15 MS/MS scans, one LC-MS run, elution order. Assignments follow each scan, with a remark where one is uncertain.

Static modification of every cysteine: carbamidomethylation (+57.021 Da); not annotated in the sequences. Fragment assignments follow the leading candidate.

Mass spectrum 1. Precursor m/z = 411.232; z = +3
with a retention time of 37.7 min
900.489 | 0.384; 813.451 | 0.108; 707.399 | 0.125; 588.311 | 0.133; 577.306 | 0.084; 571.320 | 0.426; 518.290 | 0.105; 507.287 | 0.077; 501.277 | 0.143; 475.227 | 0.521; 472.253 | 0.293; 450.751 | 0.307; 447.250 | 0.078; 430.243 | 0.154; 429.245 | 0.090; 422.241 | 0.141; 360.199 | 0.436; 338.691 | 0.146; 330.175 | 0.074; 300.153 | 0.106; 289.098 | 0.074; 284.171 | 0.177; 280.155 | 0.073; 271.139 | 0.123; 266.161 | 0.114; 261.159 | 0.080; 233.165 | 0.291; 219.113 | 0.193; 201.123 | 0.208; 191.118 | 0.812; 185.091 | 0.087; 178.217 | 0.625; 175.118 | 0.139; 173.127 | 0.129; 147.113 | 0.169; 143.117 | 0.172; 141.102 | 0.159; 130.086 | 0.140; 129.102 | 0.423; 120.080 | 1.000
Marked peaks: {"imm(F)": 120.080, "y1-H2O": 129.102, "y1-NH3": 130.086, "y1": 147.113, "IS-CO internal": 173.127, "a2": 191.118, "IS internal": 201.123, "b2": 219.113, "FI-CO internal": 233.165, "FI internal": 261.159, "y2-H2O": 266.161, "y2": 284.171, "SK(+114.04) internal": 330.175, "SK(+114.04)V internal": 429.245, "y7++": 450.751, "y4": 472.253, "y8++": 507.287, "y5": 571.320, "y6": 813.451, "y7": 900.489}
What it could be:
* AFISK(+114.04)VSTHK: 99%
Modifications: a diglycine remnant of ubiquitin on K5 | Formula: C55H90N16O16 | Bonds covered: 7 of 9 | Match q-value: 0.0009 | Taxon: Homo sapiens

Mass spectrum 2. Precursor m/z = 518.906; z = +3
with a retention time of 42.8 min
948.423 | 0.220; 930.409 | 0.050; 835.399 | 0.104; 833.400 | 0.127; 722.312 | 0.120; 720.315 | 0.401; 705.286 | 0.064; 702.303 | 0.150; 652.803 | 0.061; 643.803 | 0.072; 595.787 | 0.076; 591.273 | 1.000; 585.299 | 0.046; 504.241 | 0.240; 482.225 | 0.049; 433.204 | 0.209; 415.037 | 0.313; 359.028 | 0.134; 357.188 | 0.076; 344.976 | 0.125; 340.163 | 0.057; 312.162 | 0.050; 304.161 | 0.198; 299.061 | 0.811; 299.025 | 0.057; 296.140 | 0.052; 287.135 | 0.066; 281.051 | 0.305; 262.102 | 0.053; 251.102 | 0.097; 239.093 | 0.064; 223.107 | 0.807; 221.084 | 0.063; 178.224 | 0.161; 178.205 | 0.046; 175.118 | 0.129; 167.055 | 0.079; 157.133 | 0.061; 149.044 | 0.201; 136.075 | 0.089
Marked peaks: {"imm(Y)": 136.075, "y1": 175.118, "a2": 223.107, "b2": 251.102, "y2-NH3": 287.135, "y5++": 296.140, "y2": 304.161, "NK(+114.04) internal": 357.188, "y3": 433.204, "y4": 504.241, "NK(+114.04)DL internal": 585.299, "y5": 591.273, "y9++": 595.787, "y10-H2O++": 643.803, "y10++": 652.803, "y6-H2O": 702.303, "b5-NH3": 705.286, "y6": 720.315, "b5": 722.312, "y7": 833.400, "b6": 835.399, "y8-H2O": 930.409, "y8": 948.423}
What it could be:
* SYNK(+114.04)DLESAEER: 99%
Modifications: a diglycine remnant of ubiquitin on K4 | Formula: C63H99N19O27 | Bonds covered: 10 of 11 | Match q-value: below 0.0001 | Taxon: Homo sapiens

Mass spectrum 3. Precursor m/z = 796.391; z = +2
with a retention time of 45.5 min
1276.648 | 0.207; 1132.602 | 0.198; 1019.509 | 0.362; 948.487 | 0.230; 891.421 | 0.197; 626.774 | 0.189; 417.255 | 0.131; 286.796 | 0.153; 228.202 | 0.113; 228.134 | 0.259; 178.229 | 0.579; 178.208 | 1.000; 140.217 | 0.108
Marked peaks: {"b3": 228.134, "y2": 417.255, "y6": 891.421}
What it could be:
* GVAINM(+15.99)VTEEDK(+114.04)R: 90%
Modifications: oxidation on M6 and a diglycine remnant of ubiquitin on K12 | Formula: C64H110N20O25S | Bonds covered: 3 of 12 | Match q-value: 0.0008 | Taxon: Homo sapiens

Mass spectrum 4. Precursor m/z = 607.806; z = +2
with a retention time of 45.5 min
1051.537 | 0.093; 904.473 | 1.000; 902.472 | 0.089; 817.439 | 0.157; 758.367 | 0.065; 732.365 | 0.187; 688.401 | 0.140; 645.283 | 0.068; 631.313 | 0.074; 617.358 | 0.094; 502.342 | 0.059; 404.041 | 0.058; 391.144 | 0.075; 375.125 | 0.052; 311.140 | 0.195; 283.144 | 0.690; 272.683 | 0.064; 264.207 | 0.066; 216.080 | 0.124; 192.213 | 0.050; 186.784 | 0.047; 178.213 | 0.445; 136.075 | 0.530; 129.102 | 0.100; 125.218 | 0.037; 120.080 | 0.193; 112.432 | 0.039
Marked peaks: {"imm(F)": 120.080, "y1-H2O": 129.102, "imm(Y)": 136.075, "a2": 283.144, "b2": 311.140, "y3": 502.342, "y4": 617.358, "y5": 688.401, "y6": 817.439, "y7": 904.473, "y8": 1051.537}
What it could be:
* YFSEADK(+114.04)IK: 95%
Modifications: a diglycine remnant of ubiquitin on K7 | Formula: C55H83N13O18 | Bonds covered: 6 of 8 | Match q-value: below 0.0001 | Taxon: Homo sapiens

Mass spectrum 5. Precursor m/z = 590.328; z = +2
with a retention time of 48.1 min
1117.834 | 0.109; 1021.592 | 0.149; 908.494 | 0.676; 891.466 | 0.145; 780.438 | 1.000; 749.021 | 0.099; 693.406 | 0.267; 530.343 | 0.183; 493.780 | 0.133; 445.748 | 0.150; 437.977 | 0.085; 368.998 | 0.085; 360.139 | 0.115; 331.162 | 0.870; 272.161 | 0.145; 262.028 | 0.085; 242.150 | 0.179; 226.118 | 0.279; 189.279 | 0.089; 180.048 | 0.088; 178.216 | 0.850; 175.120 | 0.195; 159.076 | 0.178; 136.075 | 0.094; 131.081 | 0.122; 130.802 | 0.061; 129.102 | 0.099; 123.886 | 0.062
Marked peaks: {"a2": 131.081, "imm(Y)": 136.075, "b2": 159.076, "y1": 175.120, "LQ internal": 242.150, "b3": 272.161, "y6-H2O++": 445.748, "y3": 530.343, "y4": 693.406, "y5": 780.438, "y6-NH3": 891.466, "y6": 908.494}
What it could be:
* SALQSYLK(+114.04)R: 99%
Modifications: a diglycine remnant of ubiquitin on K8 | Formula: C51H86N16O16 | Bonds covered: 6 of 8 | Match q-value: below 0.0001 | Taxon: Homo sapiens

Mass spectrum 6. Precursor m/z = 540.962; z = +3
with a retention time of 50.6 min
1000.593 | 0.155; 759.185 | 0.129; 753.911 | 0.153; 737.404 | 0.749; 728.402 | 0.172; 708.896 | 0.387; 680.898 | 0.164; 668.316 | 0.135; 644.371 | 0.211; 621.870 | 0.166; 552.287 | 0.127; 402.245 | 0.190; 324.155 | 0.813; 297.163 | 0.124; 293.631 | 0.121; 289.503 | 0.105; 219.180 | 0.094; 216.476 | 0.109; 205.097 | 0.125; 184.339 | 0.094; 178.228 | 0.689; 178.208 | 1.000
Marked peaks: {"b2": 205.097, "y3": 402.245, "y5": 644.371, "y11++": 708.896, "y12-H2O++": 728.402, "y12++": 737.404}
What it could be:
* FGSSK(+114.04)IDKELINR: 75%
* FGSSKIDK(+114.04)ELINR: 25%
Taxon: Homo sapiens

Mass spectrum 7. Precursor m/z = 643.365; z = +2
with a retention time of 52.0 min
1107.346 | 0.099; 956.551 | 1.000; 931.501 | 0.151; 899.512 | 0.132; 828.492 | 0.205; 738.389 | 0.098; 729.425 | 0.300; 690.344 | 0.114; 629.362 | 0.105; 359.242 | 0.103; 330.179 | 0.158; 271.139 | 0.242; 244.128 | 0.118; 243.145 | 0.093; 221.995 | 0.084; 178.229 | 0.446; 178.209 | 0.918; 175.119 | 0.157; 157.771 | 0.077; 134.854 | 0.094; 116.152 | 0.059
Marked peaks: {"y1": 175.119, "b2": 330.179, "y3": 359.242, "y7": 729.425, "y8": 828.492, "y10": 956.551}
What it could be:
* SK(+114.04)GAVAIADAIR: 90%
Modifications: a diglycine remnant of ubiquitin on K2 | Formula: C54H96N18O18 | Bonds covered: 5 of 11 | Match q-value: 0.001 | Taxon: Homo sapiens

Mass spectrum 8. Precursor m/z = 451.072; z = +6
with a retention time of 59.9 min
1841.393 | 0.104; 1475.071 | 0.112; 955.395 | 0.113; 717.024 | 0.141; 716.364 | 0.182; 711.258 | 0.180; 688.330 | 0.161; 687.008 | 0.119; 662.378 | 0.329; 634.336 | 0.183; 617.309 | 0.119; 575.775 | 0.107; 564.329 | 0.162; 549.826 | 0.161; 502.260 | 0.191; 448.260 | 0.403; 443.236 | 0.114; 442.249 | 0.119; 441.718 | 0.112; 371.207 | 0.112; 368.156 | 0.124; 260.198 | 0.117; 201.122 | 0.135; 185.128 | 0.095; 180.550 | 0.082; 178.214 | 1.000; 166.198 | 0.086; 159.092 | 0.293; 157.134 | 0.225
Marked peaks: {"y2": 260.198, "b2": 371.207, "b3": 442.249, "b8-H2O++": 502.260, "y11++": 662.378, "y18+++": 716.364}
What it could be:
* K(+114.04)QALAEHEDELPEHFKPSQLIK: 60%

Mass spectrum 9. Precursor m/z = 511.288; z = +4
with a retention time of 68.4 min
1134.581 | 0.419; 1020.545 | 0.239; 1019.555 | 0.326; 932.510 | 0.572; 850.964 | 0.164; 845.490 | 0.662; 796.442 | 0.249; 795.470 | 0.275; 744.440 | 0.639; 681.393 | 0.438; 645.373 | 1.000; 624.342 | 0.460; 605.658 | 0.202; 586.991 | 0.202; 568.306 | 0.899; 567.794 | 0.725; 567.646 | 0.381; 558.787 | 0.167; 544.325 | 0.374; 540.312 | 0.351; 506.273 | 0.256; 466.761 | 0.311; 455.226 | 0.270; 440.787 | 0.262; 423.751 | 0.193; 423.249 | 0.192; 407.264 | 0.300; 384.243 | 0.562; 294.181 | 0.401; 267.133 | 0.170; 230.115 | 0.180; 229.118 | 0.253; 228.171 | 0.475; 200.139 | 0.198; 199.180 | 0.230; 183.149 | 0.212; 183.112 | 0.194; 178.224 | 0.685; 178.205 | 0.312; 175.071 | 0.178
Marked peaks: {"SS internal": 175.071, "LD internal": 229.118, "y2": 294.181, "y3": 407.264, "y7++": 423.249, "y7++ 13C": 423.751, "y8++": 466.761, "y4": 544.325, "y10-H2O++": 558.787, "y15+++": 567.646, "y10++": 567.794, "y11++": 624.342, "y5": 645.373, "y6": 744.440, "b6": 795.470, "y7": 845.490, "y15++": 850.964, "y9": 1019.555, "y10": 1134.581}
What it could be:
* K(+114.04)VPDKLLDSSTVTHLFK: 65%
* KVPDK(+114.04)LLDSSTVTHLFK: 35%
Taxon: Homo sapiens

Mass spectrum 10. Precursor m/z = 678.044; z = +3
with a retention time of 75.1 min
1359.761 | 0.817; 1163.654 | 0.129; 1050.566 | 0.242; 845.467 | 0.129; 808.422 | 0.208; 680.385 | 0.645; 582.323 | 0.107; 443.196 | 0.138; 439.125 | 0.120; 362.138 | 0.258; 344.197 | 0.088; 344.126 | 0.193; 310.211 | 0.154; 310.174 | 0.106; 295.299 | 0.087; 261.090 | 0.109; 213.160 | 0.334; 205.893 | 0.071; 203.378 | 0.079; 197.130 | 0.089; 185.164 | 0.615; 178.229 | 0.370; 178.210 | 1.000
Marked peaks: {"a2": 185.164, "VP internal": 197.130, "b2": 213.160, "ME internal": 261.090, "y2": 310.174, "PVL internal": 310.211, "MET-H2O internal": 344.126, "b3": 344.197, "MET internal": 362.138, "y9++": 582.323, "y11++": 680.385, "y7": 808.422, "y8": 1050.566, "y9": 1163.654, "y11": 1359.761}
What it could be:
* IVMETVPVLK(+114.04)AQADIYK: 90%
Modifications: a diglycine remnant of ubiquitin on K10 | Formula: C92H154N22O27S | Bonds covered: 7 of 16 | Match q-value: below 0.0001 | Taxon: Homo sapiens

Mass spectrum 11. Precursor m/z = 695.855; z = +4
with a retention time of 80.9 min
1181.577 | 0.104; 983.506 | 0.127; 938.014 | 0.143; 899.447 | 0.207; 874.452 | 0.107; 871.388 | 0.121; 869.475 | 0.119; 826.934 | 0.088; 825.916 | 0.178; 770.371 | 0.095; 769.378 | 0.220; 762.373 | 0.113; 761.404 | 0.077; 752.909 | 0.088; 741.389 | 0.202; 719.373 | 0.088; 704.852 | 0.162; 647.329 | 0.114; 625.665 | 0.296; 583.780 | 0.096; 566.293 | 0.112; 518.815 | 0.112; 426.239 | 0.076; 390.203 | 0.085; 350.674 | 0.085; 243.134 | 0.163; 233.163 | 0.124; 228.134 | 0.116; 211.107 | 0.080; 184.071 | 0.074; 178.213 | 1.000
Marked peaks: {"LEF internal": 390.203, "y5": 647.329, "y11++": 704.852, "b5": 741.389, "y12++": 769.378, "y13++": 825.916, "y14++": 899.447, "b7": 983.506, "y9": 1181.577}
What it could be:
* K(+114.04)LQQELEFLEVQEEYIKDEQK: 90%
Modifications: a diglycine remnant of ubiquitin on K1 | Formula: C123H194N30O43 | Bonds covered: 7 of 20 | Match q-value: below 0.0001 | Taxon: Homo sapiens

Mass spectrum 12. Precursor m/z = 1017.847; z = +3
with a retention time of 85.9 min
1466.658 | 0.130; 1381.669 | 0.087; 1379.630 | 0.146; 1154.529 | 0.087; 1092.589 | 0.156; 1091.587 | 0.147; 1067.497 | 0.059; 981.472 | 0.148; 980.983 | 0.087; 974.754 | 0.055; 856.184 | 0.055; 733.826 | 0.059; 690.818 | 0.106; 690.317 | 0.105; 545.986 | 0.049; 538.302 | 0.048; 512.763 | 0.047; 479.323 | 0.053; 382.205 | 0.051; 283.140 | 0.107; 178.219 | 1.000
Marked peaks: {"PGQ internal": 283.140, "y14++": 690.317, "y14++ 13C": 690.818, "y15++": 733.826, "y20++": 980.983, "y11": 1067.497, "b9": 1091.587, "b9 13C": 1092.589, "y12": 1154.529, "y14": 1379.630, "y15": 1466.658}
What it could be:
* DAVK(+114.04)FFVAVPGQVISPQSSSSGTDLTGDK: 60%

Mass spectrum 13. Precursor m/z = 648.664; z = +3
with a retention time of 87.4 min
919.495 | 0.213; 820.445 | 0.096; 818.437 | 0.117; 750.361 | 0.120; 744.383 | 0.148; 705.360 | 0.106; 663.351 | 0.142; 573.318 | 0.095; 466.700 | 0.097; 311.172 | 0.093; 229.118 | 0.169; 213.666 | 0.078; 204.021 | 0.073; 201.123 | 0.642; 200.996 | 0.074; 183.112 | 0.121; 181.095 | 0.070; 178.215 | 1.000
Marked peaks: {"a2": 201.123, "b2": 229.118, "y6": 705.360, "y11++": 744.383, "y7": 818.437, "y8": 919.495}
What it could be:
* DLDIYYK(+114.04)TLDQAIMK: 90%
Modifications: a diglycine remnant of ubiquitin on K7 | Formula: C87H138N20O28S | Bonds covered: 5 of 14 | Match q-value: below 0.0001 | Taxon: Homo sapiens

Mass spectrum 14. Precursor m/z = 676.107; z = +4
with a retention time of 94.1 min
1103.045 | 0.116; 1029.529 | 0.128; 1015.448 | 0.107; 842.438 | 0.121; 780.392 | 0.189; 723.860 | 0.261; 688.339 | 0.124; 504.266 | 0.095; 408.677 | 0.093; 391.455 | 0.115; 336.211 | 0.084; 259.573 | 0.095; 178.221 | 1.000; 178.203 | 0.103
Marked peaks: {"y12++": 688.339, "y13++": 723.860, "y14++": 780.392, "b10": 1029.529, "y20++": 1103.045}
What it could be:
* IAALQAFADQLIAAGHYAK(+114.04)GDISSR: 60%

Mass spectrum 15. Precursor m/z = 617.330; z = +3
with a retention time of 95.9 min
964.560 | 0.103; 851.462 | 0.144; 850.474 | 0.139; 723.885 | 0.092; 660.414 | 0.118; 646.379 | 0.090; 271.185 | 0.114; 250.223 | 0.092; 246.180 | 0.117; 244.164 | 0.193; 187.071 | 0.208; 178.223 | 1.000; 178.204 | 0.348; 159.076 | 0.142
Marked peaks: {"a2": 159.076, "b2": 187.071, "y2": 246.180, "y10++": 646.379, "y6": 660.414, "y12-NH3++": 723.885}
What it could be:
* GELSGDFEK(+114.04)LMLAVVK: 90%
Modifications: a diglycine remnant of ubiquitin on K9 | Formula: C82H136N20O26S | Bonds covered: 4 of 15 | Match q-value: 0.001 | Taxon: Homo sapiens

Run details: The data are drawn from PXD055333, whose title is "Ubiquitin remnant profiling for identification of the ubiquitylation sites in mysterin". Sample origin: Homo sapiens. Recorded for this sample: strain: HEK293T; material: cells; genotype: mysterin wild type overexpression; extract: K-ε-GG ubiquitin remnant peptide enrichment. The sample was digested using trypsin. Tandem mass spectra were obtained on Orbitrap Fusion Lumos by means of HCD fragmentation.